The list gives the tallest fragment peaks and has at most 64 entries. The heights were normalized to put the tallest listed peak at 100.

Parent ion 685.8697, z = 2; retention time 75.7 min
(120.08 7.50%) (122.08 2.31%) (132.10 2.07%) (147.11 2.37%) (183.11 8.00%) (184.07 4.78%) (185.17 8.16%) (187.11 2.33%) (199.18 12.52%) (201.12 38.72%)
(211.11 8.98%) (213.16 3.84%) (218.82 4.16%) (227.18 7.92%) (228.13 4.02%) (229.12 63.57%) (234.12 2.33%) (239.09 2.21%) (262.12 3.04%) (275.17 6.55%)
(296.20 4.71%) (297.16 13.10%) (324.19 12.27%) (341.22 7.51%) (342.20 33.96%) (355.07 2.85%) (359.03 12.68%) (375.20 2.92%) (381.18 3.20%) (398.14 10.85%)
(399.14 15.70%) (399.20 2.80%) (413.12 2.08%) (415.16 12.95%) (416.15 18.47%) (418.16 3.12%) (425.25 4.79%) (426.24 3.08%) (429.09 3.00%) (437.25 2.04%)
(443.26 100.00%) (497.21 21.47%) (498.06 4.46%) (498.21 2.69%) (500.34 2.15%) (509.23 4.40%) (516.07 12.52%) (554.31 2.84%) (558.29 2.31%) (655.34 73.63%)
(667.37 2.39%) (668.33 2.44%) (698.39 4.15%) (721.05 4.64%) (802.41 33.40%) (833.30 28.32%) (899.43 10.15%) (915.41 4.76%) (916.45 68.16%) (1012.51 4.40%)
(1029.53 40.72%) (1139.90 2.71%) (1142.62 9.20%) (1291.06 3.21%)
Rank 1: EVIINFPDPAQK [high]
Modifications: none
Explained intensity: 73%
Bonds covered: 9 of 11
Measured neutral mass: 1369.725 Da
Peak assignments: imm(F) (120.08), y1 (147.11), VI-CO internal (185.17), II-CO internal (199.18), a2 (201.12), b2-H2O (211.11), VI internal (213.16), II internal (227.18), IN internal (228.13), b2 (229.12), NF-CO internal (234.12), NF internal (262.12), y2 (275.17), PAQ internal (297.16), b3-H2O (324.19), IIN internal (341.22), b3 (342.20), INF internal (375.20), PDPA internal (381.18), y4-H2O (425.25), y4 (443.26), y5 (558.29), y6 (655.34), b6-H2O (698.39), y7 (802.41), y8-NH3 (899.43), y8 (916.45), y9-NH3 (1012.51), y9 (1029.53), y10 (1142.62)

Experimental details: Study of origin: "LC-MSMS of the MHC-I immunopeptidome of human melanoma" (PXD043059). Species sampled: Homo sapiens. No protease digestion was performed before the peptides were measured. Which instrument? orbitrap.